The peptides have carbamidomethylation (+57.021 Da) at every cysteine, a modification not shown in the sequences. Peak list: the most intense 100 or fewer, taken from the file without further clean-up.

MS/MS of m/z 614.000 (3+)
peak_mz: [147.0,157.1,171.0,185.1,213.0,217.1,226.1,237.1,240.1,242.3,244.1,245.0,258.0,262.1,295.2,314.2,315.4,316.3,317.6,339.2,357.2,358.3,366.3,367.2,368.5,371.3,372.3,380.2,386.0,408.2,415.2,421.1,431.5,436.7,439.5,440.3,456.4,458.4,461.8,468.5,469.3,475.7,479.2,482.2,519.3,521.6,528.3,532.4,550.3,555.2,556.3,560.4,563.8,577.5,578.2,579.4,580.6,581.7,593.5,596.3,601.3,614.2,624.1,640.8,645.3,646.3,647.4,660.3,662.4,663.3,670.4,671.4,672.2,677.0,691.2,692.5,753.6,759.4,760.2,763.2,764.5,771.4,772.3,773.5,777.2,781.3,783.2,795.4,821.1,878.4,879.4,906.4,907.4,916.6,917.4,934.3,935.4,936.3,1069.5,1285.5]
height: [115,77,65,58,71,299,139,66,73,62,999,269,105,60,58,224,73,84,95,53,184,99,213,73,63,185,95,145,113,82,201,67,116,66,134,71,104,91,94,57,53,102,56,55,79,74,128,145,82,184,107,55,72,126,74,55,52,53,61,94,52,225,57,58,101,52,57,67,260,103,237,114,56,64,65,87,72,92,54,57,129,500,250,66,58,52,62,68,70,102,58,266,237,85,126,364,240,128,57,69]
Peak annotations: 147.0 y1 | 226.1 y2-H2O | 242.3 b2 | 244.1 y2 | 339.2 y3-H2O | 357.2 y3 | 371.3 b3 or b6-H2O++ | 380.2 b6++ | 456.4 y4 | 482.2 b4-NH3 | 532.4 y9-H2O++ | 645.3 b5-NH3 | 646.3 b5-NH3 iso1 | 662.4 b5 or y11-H2O++ | 670.4 y6 | 759.4 b6 | 760.2 b6 iso1 | 771.4 y7 | 772.3 y7 iso1 | 906.4 b7 | 934.3 y8 | 935.4 y8 iso1 | 1069.5 b8 | 1285.5 b10
Candidate: LKEQYPFYTDVVIPK - 0.99
Matched intensity: 40% | Bonds covered: 10 of 14 | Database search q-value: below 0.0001 | Protein: TRAP transporter solute receptor, TAXI family (HMPREF0389_00704, D6GPT1) | Location: 243-257 | Observed mass: 1838.978 Da

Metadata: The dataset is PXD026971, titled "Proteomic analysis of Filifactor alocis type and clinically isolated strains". Biological source: Filifactor alocis. Proteins were proteolysed with trypsin. Fragment spectra were generated by HCD and measured on Orbitrap Fusion. The fragment scans are low resolution (about ±0.5 m/z).